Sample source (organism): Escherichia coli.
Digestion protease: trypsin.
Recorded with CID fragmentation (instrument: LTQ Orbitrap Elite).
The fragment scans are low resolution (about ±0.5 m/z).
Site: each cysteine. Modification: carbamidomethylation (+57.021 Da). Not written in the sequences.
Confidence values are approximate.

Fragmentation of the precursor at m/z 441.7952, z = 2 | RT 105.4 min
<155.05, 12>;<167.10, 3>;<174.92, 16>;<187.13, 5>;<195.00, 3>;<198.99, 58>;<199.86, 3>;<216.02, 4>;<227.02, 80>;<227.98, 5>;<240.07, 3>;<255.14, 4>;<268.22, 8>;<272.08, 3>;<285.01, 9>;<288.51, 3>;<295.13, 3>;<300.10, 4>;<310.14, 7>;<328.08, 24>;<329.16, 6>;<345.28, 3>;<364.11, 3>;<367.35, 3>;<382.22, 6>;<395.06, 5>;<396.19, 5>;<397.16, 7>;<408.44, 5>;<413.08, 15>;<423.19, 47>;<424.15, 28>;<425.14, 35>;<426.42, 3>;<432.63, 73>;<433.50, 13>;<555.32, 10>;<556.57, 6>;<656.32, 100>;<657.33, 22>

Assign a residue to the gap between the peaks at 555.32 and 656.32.
gap=101.00; residue=threonine (T); residue mass=101.05

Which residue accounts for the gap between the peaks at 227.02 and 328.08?
A difference of 101.06 is observed; it matches threonine (T), residue mass 101.05.

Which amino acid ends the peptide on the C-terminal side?
Arginine (R)

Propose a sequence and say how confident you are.
ILTIPGLR
Match confidence: probable

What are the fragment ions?
y6 at 656.32; b2 at 227.02; parent-H2O++ at 432.63; a2 at 198.99; b4-H2O at 423.19; y4-NH3 at 425.14; b3 at 328.08; y6 13C at 657.33; y1 at 174.92; y5 at 555.32; b3-H2O at 310.14; a3 at 300.10

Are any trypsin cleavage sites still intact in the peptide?
There are none.

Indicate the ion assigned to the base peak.
Ion: y6. m/z: 656.32. Corresponds to the last 6 residues (TIPGLR), charge 1+.

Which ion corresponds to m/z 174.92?
Peak at m/z 174.92, assigned y1: the last residue (R), charge 1+.